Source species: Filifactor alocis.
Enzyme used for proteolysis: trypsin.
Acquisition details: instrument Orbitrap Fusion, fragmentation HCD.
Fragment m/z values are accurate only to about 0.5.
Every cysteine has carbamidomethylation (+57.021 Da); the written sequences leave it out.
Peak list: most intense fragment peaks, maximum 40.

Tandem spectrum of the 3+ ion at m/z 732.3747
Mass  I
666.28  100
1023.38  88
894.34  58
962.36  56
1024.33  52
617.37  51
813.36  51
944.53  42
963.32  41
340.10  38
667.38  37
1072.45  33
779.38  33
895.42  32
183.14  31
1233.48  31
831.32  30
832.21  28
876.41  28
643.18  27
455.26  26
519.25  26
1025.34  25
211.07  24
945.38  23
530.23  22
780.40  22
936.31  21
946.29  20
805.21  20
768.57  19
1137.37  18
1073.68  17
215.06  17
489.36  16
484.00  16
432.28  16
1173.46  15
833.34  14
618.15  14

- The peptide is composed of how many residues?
  The peptide has 19 residues.

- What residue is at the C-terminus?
  Arginine (R)

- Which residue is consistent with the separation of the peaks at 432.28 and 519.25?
  Spacing 86.97 -> serine (S), residue mass 87.03.

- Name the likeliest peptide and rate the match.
  ETDKPFLMPIEDIFSISGR
Probability: 0.99

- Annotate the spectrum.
  215.06 y2-NH3, 432.28 y4, 519.25 y5, 530.23 b9²⁺, 617.37 y11²⁺, 666.28 y6, 667.38 y6 isotope, 779.38 y7, 813.36 y14²⁺ or b7-H2O, 831.32 b7, 876.41 y8-H2O, 894.34 y8, 895.42 y8 isotope, 962.36 b8, 963.32 b8 isotope, 1023.38 y9, 1024.33 y9 isotope, 1233.48 y11

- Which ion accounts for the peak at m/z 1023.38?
  The ion y9 accounts for m/z 1023.38: the last 9 residues (EDIFSISGR), charge 1+.

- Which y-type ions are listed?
  y4, y5, y6, y7, y8, y9 and y11.